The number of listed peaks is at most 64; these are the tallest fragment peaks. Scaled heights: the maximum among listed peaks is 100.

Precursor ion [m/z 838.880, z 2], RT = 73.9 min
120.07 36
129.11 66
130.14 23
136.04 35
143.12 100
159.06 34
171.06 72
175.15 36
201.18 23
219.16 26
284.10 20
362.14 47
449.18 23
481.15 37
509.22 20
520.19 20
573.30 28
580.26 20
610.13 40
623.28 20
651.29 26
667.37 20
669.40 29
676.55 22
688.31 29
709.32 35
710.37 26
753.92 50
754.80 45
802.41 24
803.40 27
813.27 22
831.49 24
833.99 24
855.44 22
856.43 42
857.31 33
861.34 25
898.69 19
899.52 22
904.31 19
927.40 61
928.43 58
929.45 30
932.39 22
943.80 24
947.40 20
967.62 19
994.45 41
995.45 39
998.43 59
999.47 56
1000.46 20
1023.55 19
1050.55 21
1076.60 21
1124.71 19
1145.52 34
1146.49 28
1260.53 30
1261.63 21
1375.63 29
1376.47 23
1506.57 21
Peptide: AVMDDFAAFVEKCCK (very strong)
Mods: none
Chemical formula: C73H113N17O22S3
Intensity explained: 45%
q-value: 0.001
Taxon: Homo sapiens
Precursor neutral mass: 1675.745 Da
Order taken from the database: A1-V2, K12-K15
Labelled peaks: 120.07 -> immonium F, 129.11 -> y1-H2O, 143.12 -> a2, 171.06 -> b2, 284.10 -> b3-H2O, 481.15 -> y4, 573.30 -> y10++, 610.13 -> y5, 651.29 -> a6, 688.31 -> y12++, 709.32 -> y6, 753.92 -> y13++, 803.40 -> y14++ or b8-H2O, 856.43 -> y7, 927.40 -> y8, 998.43 -> y9, 1145.52 -> y10, 1146.49 -> y10 M+1, 1260.53 -> y11, 1261.63 -> y11 M+1, 1375.63 -> y12, 1376.47 -> y12 M+1, 1506.57 -> y13

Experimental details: The sample comes from Homo sapiens. Conditions of this sample: material: cerebrospinal fluid; clinical group: non-pregnant. Enzyme used for proteolysis: trypsin. Acquisition details: instrument Orbitrap Fusion Lumos, fragmentation HCD. Fragment tolerance: 0.5 m/z.